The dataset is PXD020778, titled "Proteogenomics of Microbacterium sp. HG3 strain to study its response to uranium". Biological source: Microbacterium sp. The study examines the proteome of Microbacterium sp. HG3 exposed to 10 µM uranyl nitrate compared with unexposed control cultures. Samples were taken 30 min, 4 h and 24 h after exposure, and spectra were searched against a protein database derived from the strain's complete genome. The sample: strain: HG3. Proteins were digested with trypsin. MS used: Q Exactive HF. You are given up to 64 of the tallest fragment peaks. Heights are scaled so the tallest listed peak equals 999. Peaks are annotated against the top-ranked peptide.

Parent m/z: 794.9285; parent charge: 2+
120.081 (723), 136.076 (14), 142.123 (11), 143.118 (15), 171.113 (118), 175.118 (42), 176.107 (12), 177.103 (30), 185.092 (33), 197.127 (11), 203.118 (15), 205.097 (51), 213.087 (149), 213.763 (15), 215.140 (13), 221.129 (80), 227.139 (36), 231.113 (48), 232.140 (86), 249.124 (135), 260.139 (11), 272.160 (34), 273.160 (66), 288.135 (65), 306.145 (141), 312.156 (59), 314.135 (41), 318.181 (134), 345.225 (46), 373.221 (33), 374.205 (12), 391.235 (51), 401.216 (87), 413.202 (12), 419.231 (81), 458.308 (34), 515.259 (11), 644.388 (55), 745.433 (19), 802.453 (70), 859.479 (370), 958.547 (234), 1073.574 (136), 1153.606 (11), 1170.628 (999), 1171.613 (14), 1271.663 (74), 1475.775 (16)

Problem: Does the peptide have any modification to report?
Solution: No, none to report.

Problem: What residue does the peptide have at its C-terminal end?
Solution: That is arginine (R).

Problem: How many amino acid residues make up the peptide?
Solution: Residues: 15.

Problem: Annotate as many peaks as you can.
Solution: 175.118 y1 +R, 232.140 y2 +G, 345.225 y3 +L, 458.308 y4 +L, 644.388 y5 +W, 745.433 y6 +T, 802.453 y7 +G, 859.479 y8 +G, 958.547 y9 +V, 1073.574 y10 +D, 1170.628 y11 +P, 1271.663 y12 +T, 1475.775 y14 +GF, 171.113 b2 +IG, 318.181 b3 +F, 419.231 b4 +T, 1153.606 y11-NH3, 401.216 b4-H2O, 143.118 a2, 391.235 a4, 177.103 int(GF-CO), 185.092 int(PD-CO), 205.097 int(GF), 213.087 int(PD), 221.129 int(FT-CO), 231.113 int(FT-H2O), 249.124 int(FT), 260.139 int(TW-CO), 288.135 int(TW), 306.145 int(GFT), 312.156 int(PDV), 314.135 int(TPD), 413.202 int(TPDV), 120.081 imm(F)

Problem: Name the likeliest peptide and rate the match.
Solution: IGFTPDVGGTWLLGR, probability 0.99

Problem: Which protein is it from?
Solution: 3-hydroxyisobutyryl-CoA hydrolase (MLI01_23410, A0A4Y4B730, Microbacterium maritypicum), residues 145 to 159 (not unique: other genes encoding it, 2).

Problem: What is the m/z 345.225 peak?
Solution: m/z 345.225 is identified as y3, representing the last 3 residues (LGR), charge 1+.

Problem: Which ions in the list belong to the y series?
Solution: y1, y2, y3, y4, y5, y6, y7, y8, y9, y10, y11, y12 and y14.